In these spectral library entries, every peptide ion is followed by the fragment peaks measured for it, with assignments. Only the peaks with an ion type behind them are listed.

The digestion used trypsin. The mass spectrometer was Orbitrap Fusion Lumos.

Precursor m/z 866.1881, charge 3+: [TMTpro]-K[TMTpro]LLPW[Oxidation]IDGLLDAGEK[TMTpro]
Peak: 300.134 / 8 = internal PW[Oxidation]
Peak: 305.215 / 9 = whole tag
Peak: 369.260 / 12 = b1 2+
Peak: 425.804 / 40 = b2 2+
Peak: 451.319 / 33 = y1
Peak: 482.346 / 100 = b3 2+
Peak: 528.244 / 3 = internal PW[Oxidation]ID
Peak: 530.872 / 8 = b4 2+
Peak: 580.362 / 11 = y2
Peak: 631.910 / 26 = b5 2+
Peak: 637.384 / 46 = y3
Peak: 688.450 / 12 = b6 2+
Peak: 708.421 / 46 = y4
Peak: 737.519 / 16 = b1
Peak: 745.966 / 27 = b7 2+
Peak: 774.475 / 44 = b8 2+
Peak: 823.447 / 40 = y5
Peak: 831.016 / 23 = b9 2+
Peak: 850.603 / 19 = b2
Peak: 935.690 / 7 = a3
Peak: 936.071 / 4 = b11-H2O 2+
Peak: 936.532 / 27 = y6
Peak: 945.080 / 5 = b11 2+
Peak: 963.683 / 37 = b3
Peak: 1049.614 / 6 = y7
Peak: 1106.638 / 17 = y8
Peak: 1518.812 / 6 = y11-H2O
Peak: 1633.873 / 10 = y12
Peak: 1634.876 / 15 = y12 isotope
Assignment confidence: highly likely, 90%

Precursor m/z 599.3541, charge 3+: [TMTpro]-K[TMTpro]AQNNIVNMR
Peak: 305.214 / 28 = whole tag
Peak: 369.263 / 35 = b1 2+
Peak: 403.176 / 16 = y3-NH3
Peak: 404.781 / 33 = b2 2+
Peak: 420.203 / 24 = y3
Peak: 468.810 / 18 = b3 2+
Peak: 519.271 / 28 = y4
Peak: 525.829 / 32 = b4 2+
Peak: 582.851 / 100 = b5 2+
Peak: 639.395 / 39 = b6 2+
Peak: 688.928 / 29 = b7 2+
Peak: 745.946 / 41 = b8 2+
Peak: 860.443 / 31 = y7
Peak: 988.494 / 16 = y8
Peak: 1059.538 / 55 = y9
Assignment confidence: almost certain, 99%

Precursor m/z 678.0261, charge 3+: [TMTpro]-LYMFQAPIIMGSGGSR
Peak: 120.081 / 41 = immonium F
Peak: 183.149 / 20 = internal PI-CO
Peak: 211.144 / 19 = internal PI
Peak: 276.134 / 11 = internal FQ
Peak: 282.181 / 3 = internal API
Peak: 305.214 / 11 = whole tag
Peak: 376.193 / 3 = y4
Peak: 390.303 / 10 = a1
Peak: 418.298 / 37 = b1
Peak: 463.223 / 6 = y5
Peak: 520.246 / 32 = y6
Peak: 581.361 / 56 = b2
Peak: 651.287 / 35 = y7
Peak: 684.404 / 8 = a3
Peak: 712.401 / 100 = b3
Peak: 764.371 / 45 = y8
Peak: 831.475 / 6 = a4
Peak: 859.469 / 32 = b4
Peak: 877.456 / 14 = y9
Peak: 974.507 / 70 = y10
Peak: 987.529 / 16 = b5
Peak: 1030.571 / 2 = a6
Peak: 1045.540 / 13 = y11
Peak: 1058.565 / 14 = b6
Peak: 1173.605 / 2 = y12
Assignment confidence: almost certain, 98%